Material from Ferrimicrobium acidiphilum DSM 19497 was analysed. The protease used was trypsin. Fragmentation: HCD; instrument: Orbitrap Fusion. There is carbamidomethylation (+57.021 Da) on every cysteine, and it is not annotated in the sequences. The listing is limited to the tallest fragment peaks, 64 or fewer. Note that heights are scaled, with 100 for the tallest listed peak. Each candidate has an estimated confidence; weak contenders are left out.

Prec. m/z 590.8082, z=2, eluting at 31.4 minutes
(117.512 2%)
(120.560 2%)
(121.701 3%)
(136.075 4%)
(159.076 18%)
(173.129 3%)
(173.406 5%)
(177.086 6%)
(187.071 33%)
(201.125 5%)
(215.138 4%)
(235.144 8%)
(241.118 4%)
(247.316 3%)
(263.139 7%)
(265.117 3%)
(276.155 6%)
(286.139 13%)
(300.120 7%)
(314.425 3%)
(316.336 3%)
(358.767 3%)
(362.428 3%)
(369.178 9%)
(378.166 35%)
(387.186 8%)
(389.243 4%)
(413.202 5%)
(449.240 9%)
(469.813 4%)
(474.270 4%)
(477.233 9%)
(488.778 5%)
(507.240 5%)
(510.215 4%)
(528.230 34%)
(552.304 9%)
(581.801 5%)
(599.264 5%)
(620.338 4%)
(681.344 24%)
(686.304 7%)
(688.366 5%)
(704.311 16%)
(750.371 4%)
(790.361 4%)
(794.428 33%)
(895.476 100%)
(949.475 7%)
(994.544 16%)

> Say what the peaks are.
* 276.155 = y2 +EK
* 389.243 = y3 +I
* 552.304 = y4 +Y
* 681.344 = y5 +E
* 794.428 = y6 +I
* 895.476 = y7 +T
* 994.544 = y8 +V
* 187.071 = b2 +DA
* 286.139 = b3 +V
* 387.186 = b4 +T
* 369.178 = b4-18
* 159.076 = a2
* 581.801 = prec-18^2+
* 173.129 = internal VT-28
* 201.125 = internal VT
* 215.138 = internal TI
* 507.240 = internal TIEY
* 136.075 = Y immonium

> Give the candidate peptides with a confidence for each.
DAVTIEYIEK
Estimated probability: 99%
Other candidates: none close